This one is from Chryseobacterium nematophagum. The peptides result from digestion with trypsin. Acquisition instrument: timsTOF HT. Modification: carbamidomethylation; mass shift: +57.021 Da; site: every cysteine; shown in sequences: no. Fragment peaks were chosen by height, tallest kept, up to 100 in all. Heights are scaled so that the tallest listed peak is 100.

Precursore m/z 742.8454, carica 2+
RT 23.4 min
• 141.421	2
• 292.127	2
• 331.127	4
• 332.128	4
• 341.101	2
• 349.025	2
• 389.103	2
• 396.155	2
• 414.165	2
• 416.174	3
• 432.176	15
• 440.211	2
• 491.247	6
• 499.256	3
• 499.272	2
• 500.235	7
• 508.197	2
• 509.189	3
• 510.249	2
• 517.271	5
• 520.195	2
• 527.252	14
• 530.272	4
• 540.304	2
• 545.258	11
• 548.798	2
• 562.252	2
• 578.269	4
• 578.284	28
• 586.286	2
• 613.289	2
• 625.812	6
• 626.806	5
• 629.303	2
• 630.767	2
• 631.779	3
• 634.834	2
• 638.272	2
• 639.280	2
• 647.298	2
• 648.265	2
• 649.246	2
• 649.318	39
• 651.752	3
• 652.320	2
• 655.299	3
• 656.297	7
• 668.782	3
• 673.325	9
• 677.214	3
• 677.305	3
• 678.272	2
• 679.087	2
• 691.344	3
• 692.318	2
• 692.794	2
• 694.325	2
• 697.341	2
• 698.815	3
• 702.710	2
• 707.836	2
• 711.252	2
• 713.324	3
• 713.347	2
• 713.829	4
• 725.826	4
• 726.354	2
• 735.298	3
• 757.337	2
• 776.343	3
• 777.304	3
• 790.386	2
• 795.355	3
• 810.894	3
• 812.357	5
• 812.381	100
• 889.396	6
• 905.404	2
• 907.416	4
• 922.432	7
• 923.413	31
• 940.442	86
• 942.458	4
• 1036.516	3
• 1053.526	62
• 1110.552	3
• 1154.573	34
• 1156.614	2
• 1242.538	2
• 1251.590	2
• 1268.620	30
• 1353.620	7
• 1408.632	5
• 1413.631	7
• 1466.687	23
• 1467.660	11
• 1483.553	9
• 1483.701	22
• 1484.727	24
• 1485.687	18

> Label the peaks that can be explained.
491.247 y4, 578.284 y5 +S, 649.318 y6 +A, 812.381 y7 +Y, 940.442 y8 +Q, 1053.526 y9 +L, 1154.573 y10 +T, 1268.620 y11 +N, 331.127 b3 +SEN, 432.176 b4 +T, 545.258 b5 +L, 673.325 b6 +Q, 907.416 b8 +YA, 795.355 y7-17, 922.432 y8-18, 923.413 y8-17, 1251.590 y11-17, 625.812 y11-18^2, 414.165 b4-18, 527.252 b5-18, 655.299 b6-18, 656.297 b6-17

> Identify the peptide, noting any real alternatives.
1) SENTLQYASTNEK	0.99

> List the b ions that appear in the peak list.
b3, b4, b5, b6 and b8.

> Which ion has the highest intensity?
m/z 812.381 corresponds to y7, i.e. the last 7 residues (YASTNEK), charge 1+.